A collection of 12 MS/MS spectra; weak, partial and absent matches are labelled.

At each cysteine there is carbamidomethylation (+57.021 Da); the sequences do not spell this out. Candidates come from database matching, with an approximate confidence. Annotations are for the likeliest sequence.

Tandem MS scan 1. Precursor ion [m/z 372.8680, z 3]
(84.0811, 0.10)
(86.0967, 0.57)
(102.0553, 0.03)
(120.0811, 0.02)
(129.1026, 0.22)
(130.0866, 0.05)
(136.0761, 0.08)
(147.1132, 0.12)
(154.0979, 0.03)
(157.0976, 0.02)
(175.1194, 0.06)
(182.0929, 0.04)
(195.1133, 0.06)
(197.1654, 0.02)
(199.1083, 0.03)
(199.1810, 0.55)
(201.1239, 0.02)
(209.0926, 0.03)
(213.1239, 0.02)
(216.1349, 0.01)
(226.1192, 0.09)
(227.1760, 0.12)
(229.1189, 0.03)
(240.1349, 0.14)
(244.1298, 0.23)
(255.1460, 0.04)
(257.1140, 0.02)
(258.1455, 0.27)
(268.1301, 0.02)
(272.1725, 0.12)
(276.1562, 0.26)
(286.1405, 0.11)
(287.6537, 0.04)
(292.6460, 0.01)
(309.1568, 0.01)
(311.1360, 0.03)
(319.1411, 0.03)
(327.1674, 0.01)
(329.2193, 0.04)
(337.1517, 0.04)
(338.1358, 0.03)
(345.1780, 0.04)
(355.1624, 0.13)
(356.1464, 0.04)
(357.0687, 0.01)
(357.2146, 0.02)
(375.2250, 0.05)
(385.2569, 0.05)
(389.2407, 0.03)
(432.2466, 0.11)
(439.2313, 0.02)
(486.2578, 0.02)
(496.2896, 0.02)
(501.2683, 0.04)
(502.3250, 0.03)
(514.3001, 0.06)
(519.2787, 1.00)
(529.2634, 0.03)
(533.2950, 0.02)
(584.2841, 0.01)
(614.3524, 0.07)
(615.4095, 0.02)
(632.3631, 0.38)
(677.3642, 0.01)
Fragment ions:
147.1132: y1+
276.1562: y2+
519.2787: y4+
632.3631: y5+
129.1026: y1-H2O+
130.0866: y1-NH3+
258.1455: y2-H2O+
501.2683: y4-H2O+
614.3524: y5-H2O+
201.1239: internal DL-CO
216.1349: internal KN[+0.9840]-CO
229.1189: internal DL
244.1298: internal KN[+0.9840]
357.2146: internal DLK
486.2578: internal LKN[+0.9840]E
84.0811: imm(K-NH3)
86.0967: imm(L/I)
102.0553: imm(E)
Best hit: [+42.0106]-NIVDLKN[+0.9840]EK with an M+1 precursor
Assignment confidence: leaning, 70%
Other contenders: [+42.0106]-N[+0.9840]IVDLKN[+0.9840]EK [doubtful, 20%]
Deamidation and a 13C precursor both add about 1 Da.
Precursor neutral mass: 1115.582 Da (M+1 peak)

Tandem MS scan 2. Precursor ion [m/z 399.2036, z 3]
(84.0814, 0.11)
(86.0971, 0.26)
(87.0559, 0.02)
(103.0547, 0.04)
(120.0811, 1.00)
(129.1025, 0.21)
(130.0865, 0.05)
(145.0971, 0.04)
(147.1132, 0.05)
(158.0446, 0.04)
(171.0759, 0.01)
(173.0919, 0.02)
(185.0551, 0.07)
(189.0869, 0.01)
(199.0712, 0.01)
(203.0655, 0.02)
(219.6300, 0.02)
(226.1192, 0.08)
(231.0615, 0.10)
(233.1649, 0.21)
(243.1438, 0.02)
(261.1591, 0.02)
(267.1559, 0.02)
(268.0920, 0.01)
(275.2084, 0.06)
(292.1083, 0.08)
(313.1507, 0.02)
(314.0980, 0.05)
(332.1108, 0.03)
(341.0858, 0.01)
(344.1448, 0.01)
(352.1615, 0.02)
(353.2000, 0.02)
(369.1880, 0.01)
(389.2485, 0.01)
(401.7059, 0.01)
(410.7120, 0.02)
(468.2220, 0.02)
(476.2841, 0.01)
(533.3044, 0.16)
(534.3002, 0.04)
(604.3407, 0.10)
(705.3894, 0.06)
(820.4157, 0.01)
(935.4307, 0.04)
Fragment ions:
147.1132: y1+
275.2084: y2+
389.2485: y3+
476.2841: y4+
533.3044: y5+
267.1559: y5++
604.3407: y6+
705.3894: y7+
353.2000: y7++
820.4157: y8+
410.7120: y8++
468.2220: y9++
261.1591: b2+
129.1025: y1-H2O+
130.0865: y1-NH3+
401.7059: y8-H2O++
233.1649: a2+
145.0971: internal TA-CO
173.0919: internal TA
203.0655: internal N[+0.9840]D-CO
231.0615: internal N[+0.9840]D
243.1438: internal NK
314.0980: internal N[+0.9840]DT-H2O
332.1108: internal N[+0.9840]DT
344.1448: internal LN[+0.9840]D
84.0814: imm(K-NH3)
86.0971: imm(L/I)
87.0559: imm(N)
120.0811: imm(F)
534.3002: y5+ 13C
Best hit: FLN[+0.9840]DTAGSNKK
Assignment confidence: confident, 99%
Modified residues: deamidation on N3
Precursor neutral mass: 1194.589 Da

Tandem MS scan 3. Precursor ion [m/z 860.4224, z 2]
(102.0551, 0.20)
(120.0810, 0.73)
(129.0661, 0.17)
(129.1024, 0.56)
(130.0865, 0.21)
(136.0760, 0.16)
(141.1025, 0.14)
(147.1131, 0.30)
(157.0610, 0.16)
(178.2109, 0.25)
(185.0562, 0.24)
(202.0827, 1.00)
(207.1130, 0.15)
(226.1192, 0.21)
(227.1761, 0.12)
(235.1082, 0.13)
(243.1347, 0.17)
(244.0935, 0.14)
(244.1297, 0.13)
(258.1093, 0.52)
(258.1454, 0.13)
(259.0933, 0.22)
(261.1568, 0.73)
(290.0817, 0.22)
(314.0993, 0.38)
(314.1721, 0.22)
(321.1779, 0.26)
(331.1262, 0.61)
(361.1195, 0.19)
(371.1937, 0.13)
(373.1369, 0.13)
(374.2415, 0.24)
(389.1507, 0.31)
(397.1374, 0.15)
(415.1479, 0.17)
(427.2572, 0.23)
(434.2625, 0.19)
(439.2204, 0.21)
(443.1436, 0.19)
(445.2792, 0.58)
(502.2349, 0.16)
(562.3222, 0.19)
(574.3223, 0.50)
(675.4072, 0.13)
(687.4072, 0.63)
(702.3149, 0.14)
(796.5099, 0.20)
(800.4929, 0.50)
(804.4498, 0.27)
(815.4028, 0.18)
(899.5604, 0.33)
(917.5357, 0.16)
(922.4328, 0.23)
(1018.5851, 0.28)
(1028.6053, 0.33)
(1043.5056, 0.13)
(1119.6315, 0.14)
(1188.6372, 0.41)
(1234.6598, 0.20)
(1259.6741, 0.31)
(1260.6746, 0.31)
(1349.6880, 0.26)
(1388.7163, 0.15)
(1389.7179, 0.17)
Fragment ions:
147.1131: y1+
261.1568: y2+
374.2415: y3+
445.2792: y4+
574.3223: y5+
687.4072: y6+
800.4929: y7+
899.5604: y8+
1028.6053: y9+
1188.6372: y10+
1259.6741: y11+
1388.7163: y12+
202.0827: b2+
331.1262: b3+
129.1024: y1-H2O+
130.0865: y1-NH3+
244.1297: y2-NH3+
185.0562: b2-NH3+
314.0993: b3-NH3+
443.1436: b4-NH3+
227.1761: internal II
243.1347: internal IE
244.0935: internal NE
259.0933: internal EE
290.0817: internal CE
314.1721: internal IEA
361.1195: internal EAC
373.1369: internal NEE
389.1507: internal CEV
427.2572: internal IIEA
502.2349: internal CEVI
102.0551: imm(E)
1260.6746: y11+ 13C
1389.7179: y12+ 13C
Best hit: SNEEACEVIIEAINK with an M+1 precursor
Assignment confidence: confident, 99%
Modified residues: only the fixed ones
Precursor neutral mass: 1718.830 Da (M+1 peak)

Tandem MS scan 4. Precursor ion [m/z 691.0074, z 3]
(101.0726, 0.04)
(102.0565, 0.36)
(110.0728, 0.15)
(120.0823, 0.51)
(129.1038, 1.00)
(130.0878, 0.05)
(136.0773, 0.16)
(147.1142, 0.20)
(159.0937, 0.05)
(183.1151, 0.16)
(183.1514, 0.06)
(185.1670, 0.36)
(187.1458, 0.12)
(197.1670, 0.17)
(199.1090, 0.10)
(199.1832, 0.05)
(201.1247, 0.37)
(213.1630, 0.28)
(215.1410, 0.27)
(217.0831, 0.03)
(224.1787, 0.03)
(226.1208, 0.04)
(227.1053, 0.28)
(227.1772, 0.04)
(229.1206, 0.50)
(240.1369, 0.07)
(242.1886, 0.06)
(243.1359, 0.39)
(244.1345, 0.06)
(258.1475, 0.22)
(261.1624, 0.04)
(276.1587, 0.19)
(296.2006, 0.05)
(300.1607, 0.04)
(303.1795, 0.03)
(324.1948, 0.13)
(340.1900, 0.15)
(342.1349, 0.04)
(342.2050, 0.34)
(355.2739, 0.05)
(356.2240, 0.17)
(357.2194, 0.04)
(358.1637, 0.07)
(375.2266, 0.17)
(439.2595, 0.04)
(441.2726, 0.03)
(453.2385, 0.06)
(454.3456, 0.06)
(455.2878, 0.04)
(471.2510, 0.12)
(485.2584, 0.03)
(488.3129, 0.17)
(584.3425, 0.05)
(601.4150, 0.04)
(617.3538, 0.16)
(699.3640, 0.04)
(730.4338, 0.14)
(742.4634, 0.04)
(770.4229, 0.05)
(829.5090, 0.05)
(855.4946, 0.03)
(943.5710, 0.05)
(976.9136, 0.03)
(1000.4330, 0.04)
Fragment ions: nothing assigned
Best hit: unassigned
Precursor neutral mass: 2070.000 Da

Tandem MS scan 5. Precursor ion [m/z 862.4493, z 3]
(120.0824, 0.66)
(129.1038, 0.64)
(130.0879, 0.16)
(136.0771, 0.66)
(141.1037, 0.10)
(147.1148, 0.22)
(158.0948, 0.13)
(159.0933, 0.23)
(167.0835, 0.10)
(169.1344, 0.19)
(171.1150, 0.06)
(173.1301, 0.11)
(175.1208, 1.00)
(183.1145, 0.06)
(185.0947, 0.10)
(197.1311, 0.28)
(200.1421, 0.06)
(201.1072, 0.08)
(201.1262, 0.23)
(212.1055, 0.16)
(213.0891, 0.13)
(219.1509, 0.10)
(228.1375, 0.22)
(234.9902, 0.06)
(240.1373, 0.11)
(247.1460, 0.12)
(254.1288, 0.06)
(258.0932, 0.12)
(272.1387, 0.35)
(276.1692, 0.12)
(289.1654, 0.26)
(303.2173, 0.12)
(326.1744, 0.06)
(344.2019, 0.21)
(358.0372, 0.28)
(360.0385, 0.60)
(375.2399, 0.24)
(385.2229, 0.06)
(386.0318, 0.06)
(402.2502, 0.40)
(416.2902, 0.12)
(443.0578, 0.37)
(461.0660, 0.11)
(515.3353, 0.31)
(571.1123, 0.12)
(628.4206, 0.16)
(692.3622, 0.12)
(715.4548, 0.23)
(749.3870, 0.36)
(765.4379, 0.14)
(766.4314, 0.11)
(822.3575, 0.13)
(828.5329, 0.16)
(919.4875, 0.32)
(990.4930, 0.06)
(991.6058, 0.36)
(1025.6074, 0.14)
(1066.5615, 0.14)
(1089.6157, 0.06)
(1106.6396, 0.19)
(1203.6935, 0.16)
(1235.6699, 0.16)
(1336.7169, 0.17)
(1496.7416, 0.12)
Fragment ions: nothing assigned
Best hit: none found
Precursor neutral mass: 2584.326 Da

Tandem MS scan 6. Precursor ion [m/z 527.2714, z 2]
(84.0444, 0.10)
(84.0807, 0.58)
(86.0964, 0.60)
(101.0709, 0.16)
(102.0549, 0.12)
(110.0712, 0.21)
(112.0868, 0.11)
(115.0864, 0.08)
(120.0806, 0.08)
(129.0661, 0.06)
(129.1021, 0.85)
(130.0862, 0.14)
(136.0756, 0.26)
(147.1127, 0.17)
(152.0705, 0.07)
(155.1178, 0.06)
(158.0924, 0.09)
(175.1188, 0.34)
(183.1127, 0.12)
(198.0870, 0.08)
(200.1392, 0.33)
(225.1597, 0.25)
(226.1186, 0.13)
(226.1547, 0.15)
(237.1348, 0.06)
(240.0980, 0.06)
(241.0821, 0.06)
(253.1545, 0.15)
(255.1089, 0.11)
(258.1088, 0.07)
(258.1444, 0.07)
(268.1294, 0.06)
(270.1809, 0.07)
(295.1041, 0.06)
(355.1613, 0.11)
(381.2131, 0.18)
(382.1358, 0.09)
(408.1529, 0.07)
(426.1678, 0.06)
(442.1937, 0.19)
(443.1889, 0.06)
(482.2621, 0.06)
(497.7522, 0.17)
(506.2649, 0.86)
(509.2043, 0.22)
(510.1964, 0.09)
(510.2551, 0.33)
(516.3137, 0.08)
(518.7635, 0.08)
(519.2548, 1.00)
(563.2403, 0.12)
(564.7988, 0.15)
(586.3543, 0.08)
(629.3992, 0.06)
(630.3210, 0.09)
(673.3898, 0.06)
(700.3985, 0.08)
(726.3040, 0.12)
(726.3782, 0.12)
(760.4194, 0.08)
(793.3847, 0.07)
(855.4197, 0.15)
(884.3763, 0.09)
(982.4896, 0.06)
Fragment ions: nothing assigned
Best hit: unidentified
Precursor neutral mass: 1052.528 Da

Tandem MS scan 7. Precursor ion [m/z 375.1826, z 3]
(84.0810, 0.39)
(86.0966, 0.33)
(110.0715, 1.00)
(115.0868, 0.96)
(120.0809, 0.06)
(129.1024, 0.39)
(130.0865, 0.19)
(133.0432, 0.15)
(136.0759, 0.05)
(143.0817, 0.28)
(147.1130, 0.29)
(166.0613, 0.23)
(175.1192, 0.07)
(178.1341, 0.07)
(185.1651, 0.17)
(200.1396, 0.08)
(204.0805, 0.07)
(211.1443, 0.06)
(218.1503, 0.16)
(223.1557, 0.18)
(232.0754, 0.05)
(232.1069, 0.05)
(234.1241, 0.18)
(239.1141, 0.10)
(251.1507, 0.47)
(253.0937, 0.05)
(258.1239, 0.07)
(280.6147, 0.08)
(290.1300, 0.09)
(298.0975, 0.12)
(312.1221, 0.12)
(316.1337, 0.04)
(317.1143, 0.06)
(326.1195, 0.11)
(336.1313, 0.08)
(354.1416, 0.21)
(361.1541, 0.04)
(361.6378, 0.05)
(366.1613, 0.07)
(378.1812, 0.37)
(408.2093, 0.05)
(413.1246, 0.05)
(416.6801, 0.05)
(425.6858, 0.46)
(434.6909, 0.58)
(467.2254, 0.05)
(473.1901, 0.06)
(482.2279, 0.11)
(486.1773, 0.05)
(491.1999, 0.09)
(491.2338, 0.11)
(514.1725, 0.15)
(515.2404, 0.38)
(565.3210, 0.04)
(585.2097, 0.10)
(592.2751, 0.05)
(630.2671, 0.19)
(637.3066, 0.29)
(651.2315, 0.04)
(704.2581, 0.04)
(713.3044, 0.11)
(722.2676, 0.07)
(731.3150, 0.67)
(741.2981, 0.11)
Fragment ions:
147.1130: y1+
218.1503: y2+
378.1812: y3+
515.2404: y4+
258.1239: y4++
630.2671: y5+
731.3150: y6+
366.1613: y6++
434.6909: y7++
290.1300: y7+++
491.2338: y8++
129.1024: y1-H2O+
130.0865: y1-NH3+
200.1396: y2-H2O+
361.1541: y3-NH3+
713.3044: y6-H2O+
425.6858: y7-H2O++
482.2279: y8-H2O++
204.0805: internal CA-CO
223.1557: internal LH-CO
232.0754: internal CA
239.1141: internal HT
251.1507: internal LH
253.0937: internal DH
298.0975: internal HC
336.1313: internal HTD-H2O
354.1416: internal HTD
413.1246: internal DHC
467.2254: internal LHTD
491.1999: internal HTDH
514.1725: internal TDHC
84.0810: imm(K-NH3)
86.0966: imm(L/I)
110.0715: imm(H)
133.0432: imm(C(cam))
Best hit: [+42.0106]-VLHTDHCAK with an M+1 precursor
Assignment confidence: fairly confident, 90%
Modified residues: acetylation on the N-terminus
Precursor neutral mass: 1122.526 Da (M+1 peak)

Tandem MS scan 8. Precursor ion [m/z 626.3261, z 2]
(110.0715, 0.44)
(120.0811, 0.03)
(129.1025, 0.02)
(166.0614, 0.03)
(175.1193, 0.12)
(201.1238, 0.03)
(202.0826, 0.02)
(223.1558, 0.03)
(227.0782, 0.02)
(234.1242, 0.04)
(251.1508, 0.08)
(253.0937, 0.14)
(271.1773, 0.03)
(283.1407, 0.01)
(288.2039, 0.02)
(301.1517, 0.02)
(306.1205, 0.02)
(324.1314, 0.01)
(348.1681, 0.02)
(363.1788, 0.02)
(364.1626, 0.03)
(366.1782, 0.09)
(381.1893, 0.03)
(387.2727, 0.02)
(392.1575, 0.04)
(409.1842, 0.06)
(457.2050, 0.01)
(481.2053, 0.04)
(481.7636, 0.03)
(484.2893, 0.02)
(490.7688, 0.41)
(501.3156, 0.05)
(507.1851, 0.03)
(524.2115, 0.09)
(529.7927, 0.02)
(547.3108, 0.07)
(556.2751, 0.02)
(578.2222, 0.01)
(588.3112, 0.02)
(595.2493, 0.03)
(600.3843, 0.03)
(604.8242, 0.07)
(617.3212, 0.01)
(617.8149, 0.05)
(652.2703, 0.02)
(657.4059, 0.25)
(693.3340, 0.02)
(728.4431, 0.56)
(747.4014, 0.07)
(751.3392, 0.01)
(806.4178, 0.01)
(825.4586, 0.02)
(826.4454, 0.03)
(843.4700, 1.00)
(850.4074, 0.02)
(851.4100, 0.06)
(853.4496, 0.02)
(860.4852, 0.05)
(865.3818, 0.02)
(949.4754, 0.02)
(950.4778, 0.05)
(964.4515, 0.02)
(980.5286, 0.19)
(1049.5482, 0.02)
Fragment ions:
175.1193: y1+
288.2039: y2+
387.2727: y3+
501.3156: y4+
600.3843: y5+
657.4059: y6+
728.4431: y7+
843.4700: y8+
980.5286: y9+
490.7688: y9++
547.3108: y10++
271.1773: y2-NH3+
484.2893: y4-NH3+
825.4586: y8-H2O+
826.4454: y8-NH3+
481.7636: y9-H2O++
617.3212: precursor-NH3++
223.1558: internal LH-CO
251.1508: internal LH
253.0937: internal HD
324.1314: internal HDA
366.1782: internal LHD
110.0715: imm(H)
617.8149: precursor-NH3++ 13C
Best hit: [+42.0106]-DLHDAGVNVIR with an M+1 precursor
Assignment confidence: fairly confident, 90%
Modified residues: acetylation on the N-terminus
Precursor neutral mass: 1250.638 Da (M+1 peak)

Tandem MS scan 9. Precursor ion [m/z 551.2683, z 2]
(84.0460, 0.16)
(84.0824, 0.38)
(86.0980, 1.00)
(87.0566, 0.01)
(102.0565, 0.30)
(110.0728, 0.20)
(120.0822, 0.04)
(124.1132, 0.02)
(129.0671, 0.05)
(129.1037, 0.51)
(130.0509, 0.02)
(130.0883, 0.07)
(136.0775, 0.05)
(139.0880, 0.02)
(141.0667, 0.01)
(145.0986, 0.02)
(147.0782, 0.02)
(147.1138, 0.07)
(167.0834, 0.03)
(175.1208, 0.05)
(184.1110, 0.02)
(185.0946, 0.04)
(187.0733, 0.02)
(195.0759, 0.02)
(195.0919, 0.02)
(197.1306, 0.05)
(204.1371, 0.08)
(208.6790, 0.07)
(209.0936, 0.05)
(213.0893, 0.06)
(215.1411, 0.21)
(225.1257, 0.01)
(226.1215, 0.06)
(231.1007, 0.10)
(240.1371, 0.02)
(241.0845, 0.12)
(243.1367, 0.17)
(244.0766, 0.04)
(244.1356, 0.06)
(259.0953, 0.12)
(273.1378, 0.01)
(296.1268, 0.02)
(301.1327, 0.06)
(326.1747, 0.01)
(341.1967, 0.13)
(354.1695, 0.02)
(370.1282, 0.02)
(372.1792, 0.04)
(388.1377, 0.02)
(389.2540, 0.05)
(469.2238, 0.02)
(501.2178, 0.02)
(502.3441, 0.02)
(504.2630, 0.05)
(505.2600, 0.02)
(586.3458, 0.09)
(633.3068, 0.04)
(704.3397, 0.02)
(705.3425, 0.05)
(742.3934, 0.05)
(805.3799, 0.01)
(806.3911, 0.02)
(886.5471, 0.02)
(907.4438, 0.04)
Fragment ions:
147.1138: y1+
504.2630: y4+
633.3068: y5+
130.0509: b1+
243.1367: b2+
469.2238: b4+
129.1037: y1-H2O+
130.0883: y1-NH3+
225.1257: b2-H2O+
102.0565: a1+
215.1411: a2+
354.1695: internal EEL-H2O
370.1282: internal EEE-H2O
372.1792: internal EEL
388.1377: internal EEE
501.2178: internal EEEL
84.0460: imm(E-H2O)
84.0824: imm(K-NH3)
86.0980: imm(L/I)
244.1356: b2+ 13C
505.2600: y4+ 13C
Best hit: [+42.0106]-SIPEEELN[+0.9840]K
Assignment confidence: confident, 99%
Modified residues: acetylation on the N-terminus and deamidation on N8
Precursor neutral mass: 1100.522 Da

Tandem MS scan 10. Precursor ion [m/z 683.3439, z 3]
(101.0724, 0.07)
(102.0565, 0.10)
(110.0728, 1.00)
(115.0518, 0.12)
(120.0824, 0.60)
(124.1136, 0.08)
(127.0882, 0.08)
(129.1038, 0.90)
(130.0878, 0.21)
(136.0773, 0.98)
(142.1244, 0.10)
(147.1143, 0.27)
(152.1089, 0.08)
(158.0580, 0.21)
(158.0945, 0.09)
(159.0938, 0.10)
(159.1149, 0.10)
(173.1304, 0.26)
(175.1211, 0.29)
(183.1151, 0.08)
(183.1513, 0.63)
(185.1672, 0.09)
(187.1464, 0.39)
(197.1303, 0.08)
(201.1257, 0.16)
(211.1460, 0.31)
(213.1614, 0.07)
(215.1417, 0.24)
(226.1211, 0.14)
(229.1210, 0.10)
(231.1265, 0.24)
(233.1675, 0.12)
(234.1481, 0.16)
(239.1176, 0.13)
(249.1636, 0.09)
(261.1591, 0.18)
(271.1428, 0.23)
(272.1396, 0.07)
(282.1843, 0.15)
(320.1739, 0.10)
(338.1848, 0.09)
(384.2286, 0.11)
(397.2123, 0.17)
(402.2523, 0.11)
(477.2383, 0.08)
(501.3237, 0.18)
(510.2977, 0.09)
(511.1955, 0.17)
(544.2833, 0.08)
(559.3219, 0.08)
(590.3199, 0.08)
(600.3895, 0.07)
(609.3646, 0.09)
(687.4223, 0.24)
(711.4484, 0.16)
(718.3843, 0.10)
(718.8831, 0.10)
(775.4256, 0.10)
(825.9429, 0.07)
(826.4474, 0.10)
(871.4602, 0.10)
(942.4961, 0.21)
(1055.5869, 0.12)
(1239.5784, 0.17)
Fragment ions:
147.1143: y1+
234.1481: y2+
397.2123: y3+
510.2977: y4+
609.3646: y5+
871.4602: y7+
942.4961: y8+
1055.5869: y9+
129.1038: y1-H2O+
130.0878: y1-NH3+
282.1843: internal PLA
544.2833: internal PLAFD
102.0565: imm(E)
120.0824: imm(F)
136.0773: imm(Y)
Best hit: [+42.0106]-IECRLT[+79.9663]PLAFDVLYSK with an M+1 precursor
Assignment confidence: confident, 99%
Modified residues: acetylation on the N-terminus and phosphorylation on T6
Precursor neutral mass: 2047.010 Da (M+1 peak)

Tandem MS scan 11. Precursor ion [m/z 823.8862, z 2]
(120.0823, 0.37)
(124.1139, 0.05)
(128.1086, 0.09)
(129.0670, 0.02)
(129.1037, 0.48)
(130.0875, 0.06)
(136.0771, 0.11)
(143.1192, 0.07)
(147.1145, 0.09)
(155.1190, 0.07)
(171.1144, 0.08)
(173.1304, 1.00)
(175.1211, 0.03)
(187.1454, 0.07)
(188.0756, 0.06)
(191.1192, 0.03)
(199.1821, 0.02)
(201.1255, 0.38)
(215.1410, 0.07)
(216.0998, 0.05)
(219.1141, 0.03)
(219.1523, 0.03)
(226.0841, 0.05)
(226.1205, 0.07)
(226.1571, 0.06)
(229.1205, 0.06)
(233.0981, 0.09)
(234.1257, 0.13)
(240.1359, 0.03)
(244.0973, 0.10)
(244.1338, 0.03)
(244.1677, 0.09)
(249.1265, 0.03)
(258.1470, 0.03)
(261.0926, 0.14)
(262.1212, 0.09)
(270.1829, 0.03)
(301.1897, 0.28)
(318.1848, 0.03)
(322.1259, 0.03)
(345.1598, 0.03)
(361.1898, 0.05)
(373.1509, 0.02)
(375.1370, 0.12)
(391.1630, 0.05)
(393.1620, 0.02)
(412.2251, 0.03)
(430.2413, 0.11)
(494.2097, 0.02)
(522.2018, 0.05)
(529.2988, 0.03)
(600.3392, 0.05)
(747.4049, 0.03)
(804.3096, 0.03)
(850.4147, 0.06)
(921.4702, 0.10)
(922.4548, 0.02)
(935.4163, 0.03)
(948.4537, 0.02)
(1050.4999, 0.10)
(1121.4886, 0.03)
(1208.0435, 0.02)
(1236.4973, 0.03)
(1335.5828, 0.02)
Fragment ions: nothing assigned
Best hit: no confident match
Precursor neutral mass: 1645.758 Da

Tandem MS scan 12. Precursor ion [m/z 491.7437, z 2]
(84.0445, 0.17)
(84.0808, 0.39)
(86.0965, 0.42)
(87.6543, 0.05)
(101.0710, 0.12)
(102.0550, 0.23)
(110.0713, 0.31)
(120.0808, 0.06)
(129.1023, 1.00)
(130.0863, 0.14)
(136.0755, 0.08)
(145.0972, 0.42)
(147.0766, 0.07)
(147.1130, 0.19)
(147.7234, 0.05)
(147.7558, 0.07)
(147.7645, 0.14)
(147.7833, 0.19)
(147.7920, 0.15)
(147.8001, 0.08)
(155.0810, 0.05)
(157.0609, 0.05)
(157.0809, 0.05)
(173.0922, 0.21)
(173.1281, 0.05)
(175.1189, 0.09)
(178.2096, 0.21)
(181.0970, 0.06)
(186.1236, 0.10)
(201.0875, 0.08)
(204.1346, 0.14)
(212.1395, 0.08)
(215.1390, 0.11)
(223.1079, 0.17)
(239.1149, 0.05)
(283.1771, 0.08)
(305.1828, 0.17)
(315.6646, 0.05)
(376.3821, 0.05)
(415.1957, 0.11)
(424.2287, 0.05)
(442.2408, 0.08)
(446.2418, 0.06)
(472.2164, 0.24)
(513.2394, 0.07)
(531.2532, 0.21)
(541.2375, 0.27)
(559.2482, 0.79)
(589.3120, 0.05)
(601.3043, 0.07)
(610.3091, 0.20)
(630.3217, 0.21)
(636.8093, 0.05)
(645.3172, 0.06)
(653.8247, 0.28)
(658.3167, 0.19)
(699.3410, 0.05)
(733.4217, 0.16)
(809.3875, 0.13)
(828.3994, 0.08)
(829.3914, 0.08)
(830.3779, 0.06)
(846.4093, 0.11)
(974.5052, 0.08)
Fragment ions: nothing assigned
Best hit: not identified
Precursor neutral mass: 981.473 Da

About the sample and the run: Sample organism: Borreliella burgdorferi.